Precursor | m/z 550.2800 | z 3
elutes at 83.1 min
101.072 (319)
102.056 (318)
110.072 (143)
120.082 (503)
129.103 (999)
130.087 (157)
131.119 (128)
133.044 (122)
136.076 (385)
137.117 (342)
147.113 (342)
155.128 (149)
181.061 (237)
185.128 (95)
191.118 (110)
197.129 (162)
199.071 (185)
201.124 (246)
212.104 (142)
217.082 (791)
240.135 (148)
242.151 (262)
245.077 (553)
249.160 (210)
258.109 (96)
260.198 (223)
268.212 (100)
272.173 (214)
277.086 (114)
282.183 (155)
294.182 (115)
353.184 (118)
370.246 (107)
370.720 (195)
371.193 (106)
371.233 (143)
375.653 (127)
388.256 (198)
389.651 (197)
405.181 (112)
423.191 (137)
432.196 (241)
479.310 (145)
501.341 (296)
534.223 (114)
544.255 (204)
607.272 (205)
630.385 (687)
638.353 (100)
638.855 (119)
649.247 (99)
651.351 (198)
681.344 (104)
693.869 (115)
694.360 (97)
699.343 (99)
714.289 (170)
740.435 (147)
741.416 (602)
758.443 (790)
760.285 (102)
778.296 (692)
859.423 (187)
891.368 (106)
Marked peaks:
y1	147.11
y2	260.20
y3	388.26
y4	501.34
y5	630.39
y6	758.44
y10++	638.35
b2	245.08
b5	649.25
b6	778.30
b6++	389.65
y1-H2O	129.10
y1-NH3	130.09
y3-H2O	370.25
y3-NH3	371.23
y6-H2O	740.44
y6-NH3	741.42
y6-H2O++	370.72
y11-H2O++	693.87
y11-NH3++	694.36
b6-H2O	760.29
a2	217.08
internal-IQ	242.15
internal-QE	258.11
internal-M[Oxidation]E	277.09
internal-EIQ-H2O	353.18
internal-EIQ	371.19
internal-EKM[Oxidation]	405.18
internal-EEKM[Oxidation]	534.22
Q immonium	101.07
E immonium	102.06
y10++ isotope	638.86
Rank 1: DEEKM[Oxidation]EIQEIQLK, 45% or DEEKM[Oxidation]ELQEIQLK, 45%

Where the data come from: The sample derives from Homo sapiens. The proteins underwent trypsin digestion. Precursor fragmentation: HCD.